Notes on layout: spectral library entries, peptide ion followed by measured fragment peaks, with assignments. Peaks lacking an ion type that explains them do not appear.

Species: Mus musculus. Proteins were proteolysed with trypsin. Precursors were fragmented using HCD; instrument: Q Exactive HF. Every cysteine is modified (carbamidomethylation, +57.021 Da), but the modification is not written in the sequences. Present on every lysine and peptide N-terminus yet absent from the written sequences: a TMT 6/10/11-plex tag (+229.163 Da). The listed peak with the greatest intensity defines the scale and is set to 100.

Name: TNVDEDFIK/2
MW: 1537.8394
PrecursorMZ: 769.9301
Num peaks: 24
120.081 11 immonium F
230.170 100 intact tag
303.223 8 a1
331.217 11 b1
360.104 3 internal-DED
376.275 41 y1
417.266 6 a2
427.249 2 b2-H2O
445.261 23 b2
489.360 14 y2
516.334 12 a3
544.330 7 b3
636.428 23 y3
659.357 22 b4
751.455 2 y4
760.406 2 a5
788.399 3 b5
862.489 2 y5-H2O
880.496 7 y5
903.427 37 b6
995.527 5 y6
1050.492 9 b7
1163.579 2 b8
1208.630 2 y8
Assignment confidence: confident

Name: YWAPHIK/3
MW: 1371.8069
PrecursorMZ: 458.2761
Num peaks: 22
136.076 6 immonium Y
159.092 18 immonium W
207.124 13 internal-PH-CO
223.156 14 internal-HI-CO
230.170 74 intact tag
235.119 32 internal-PH
251.150 5 internal-HI
313.713 9 y3++
348.203 3 internal-PHI
359.249 1 y1-NH3
362.239 2 y4++
365.239 17 a1
376.276 92 y1
393.233 75 b1
489.360 78 y2
551.318 26 a2
579.313 76 b2
622.356 17 a3
626.419 18 y3
650.350 100 b3
723.473 8 y4
747.402 5 b4
Assignment confidence: confident

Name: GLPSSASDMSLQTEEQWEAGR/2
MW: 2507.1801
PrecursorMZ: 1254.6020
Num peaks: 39
158.092 10 y1-NH3
159.092 7 immonium W
175.119 17 y1
215.114 5 y2-NH3
230.170 42 intact tag
232.141 5 y2
240.098 2 internal-EQ-H2O
258.109 2 internal-EQ
259.197 24 a1
286.151 4 y3-NH3
287.192 100 b1
303.178 22 y3
372.281 79 a2
400.276 59 b2
432.221 5 y4
444.188 4 internal-EQW
545.219 5 internal-PSSASD
556.366 5 a4
584.361 7 b4
618.300 7 y5
643.397 5 a5
671.393 8 b5
714.434 4 a6
729.332 4 y6-NH3
742.431 6 b6
746.357 7 y6
829.462 2 b7
875.401 9 y7
944.488 17 b8
1004.439 2 y8
1075.528 2 b9
1105.489 4 y9
1162.560 4 b10
1163.561 6 b10 M+1
1233.548 4 y10
1433.660 6 y12
1564.710 9 y13
2091.910 2 y19-NH3
2108.917 2 y19
Assignment confidence: confident